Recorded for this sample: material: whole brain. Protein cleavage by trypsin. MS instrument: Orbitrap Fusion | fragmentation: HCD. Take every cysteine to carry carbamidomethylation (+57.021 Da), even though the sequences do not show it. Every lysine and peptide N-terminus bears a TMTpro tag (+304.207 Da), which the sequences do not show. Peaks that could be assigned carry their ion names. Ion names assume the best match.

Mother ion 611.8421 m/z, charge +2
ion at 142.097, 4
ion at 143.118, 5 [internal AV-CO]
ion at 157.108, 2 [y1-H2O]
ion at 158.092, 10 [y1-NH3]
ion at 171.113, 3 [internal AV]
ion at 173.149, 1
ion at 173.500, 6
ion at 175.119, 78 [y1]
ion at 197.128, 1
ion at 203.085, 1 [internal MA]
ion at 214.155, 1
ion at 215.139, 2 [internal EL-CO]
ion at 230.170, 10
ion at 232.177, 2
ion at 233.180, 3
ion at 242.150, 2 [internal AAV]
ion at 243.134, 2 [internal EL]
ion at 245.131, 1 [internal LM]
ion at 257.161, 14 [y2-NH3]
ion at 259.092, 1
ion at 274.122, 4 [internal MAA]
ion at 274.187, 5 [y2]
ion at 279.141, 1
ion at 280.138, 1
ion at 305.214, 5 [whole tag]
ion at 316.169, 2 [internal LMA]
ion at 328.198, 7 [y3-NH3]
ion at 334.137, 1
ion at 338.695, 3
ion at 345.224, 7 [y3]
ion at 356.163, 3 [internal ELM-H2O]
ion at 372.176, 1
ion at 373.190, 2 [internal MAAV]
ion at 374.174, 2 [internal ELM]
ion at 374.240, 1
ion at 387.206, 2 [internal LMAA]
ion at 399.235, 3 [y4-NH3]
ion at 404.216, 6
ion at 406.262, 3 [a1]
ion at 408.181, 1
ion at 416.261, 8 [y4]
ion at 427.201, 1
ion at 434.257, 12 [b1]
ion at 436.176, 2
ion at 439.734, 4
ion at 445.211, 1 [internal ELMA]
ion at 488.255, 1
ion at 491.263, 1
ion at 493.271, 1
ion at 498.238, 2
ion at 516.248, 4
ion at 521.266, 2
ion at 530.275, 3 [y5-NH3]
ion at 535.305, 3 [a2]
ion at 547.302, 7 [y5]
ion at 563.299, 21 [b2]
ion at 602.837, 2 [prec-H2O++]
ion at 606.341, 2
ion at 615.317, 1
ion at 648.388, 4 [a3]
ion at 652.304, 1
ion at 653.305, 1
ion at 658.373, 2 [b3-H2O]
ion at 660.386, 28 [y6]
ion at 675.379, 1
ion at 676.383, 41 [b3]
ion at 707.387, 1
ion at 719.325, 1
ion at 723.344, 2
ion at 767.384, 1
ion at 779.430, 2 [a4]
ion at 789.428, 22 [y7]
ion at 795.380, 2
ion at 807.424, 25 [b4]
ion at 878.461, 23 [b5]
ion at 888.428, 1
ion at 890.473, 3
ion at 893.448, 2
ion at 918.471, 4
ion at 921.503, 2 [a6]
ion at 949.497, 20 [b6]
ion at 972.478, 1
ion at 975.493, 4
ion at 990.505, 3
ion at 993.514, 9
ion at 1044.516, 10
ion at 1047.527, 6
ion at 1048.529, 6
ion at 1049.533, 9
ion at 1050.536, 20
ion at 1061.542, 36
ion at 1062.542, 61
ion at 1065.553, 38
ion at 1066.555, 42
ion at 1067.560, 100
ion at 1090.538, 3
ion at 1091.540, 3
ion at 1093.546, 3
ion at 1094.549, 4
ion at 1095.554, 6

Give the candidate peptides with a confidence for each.
EELMAAVR
Estimated confidence: 99%
Also possible: n/a

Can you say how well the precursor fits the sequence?
The expected m/z is 611.8429, making the error -1.3 ppm.